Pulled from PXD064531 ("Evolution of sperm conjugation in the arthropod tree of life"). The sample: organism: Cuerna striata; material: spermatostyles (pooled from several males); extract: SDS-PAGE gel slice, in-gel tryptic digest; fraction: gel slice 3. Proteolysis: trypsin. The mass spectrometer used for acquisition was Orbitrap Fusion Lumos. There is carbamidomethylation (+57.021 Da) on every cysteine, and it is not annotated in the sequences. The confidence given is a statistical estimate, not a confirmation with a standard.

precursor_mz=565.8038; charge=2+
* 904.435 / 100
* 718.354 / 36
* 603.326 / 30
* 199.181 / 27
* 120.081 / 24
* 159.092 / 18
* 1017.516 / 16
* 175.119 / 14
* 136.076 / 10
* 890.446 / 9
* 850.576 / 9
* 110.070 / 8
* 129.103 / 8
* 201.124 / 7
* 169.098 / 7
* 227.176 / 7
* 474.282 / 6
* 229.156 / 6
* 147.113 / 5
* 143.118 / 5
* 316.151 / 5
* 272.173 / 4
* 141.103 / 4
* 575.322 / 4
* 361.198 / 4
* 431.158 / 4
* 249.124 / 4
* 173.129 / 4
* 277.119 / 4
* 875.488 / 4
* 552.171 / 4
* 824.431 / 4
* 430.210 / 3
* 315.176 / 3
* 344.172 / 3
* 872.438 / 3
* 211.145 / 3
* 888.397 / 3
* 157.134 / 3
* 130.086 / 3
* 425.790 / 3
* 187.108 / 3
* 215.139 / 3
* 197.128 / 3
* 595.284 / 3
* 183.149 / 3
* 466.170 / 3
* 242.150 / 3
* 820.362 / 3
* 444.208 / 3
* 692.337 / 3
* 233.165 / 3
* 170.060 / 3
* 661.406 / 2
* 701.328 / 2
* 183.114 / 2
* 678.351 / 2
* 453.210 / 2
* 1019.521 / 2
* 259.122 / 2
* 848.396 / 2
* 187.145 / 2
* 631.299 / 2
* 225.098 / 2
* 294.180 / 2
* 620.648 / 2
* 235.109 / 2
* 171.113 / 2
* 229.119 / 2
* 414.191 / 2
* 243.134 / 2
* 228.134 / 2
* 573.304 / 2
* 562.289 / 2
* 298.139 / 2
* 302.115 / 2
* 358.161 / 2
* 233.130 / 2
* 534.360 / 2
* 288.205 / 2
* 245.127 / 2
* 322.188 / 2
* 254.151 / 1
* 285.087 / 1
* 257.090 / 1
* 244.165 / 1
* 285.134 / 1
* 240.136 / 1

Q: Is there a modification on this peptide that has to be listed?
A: None.

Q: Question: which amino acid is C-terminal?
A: Arginine, R.

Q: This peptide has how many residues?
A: Residue count: 8.

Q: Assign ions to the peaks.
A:
- imm(W), 159.092
- y1, 175.119
- a2, 199.181
- int. EI-CO, 215.139
- b2, 227.176
- int. EI, 243.134
- int. WD, 302.115
- y2-NH3, 344.172
- int. DEI, 358.161
- y2, 361.198
- int. WDE, 431.158
- y6-NH3++, 444.208
- y3, 474.282
- y4, 603.326
- y5-NH3, 701.328
- y5, 718.354
- y6, 904.435
- y7, 1017.516

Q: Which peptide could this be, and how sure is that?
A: LLWDEIWR, high

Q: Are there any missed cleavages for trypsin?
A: None.

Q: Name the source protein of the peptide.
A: Uncharacterized protein (g.48175, A0A1B6GX25, Cuerna arida), residues 60 to 67.

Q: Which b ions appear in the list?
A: b2.

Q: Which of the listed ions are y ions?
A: y1, y2, y3, y4, y5, y6 and y7.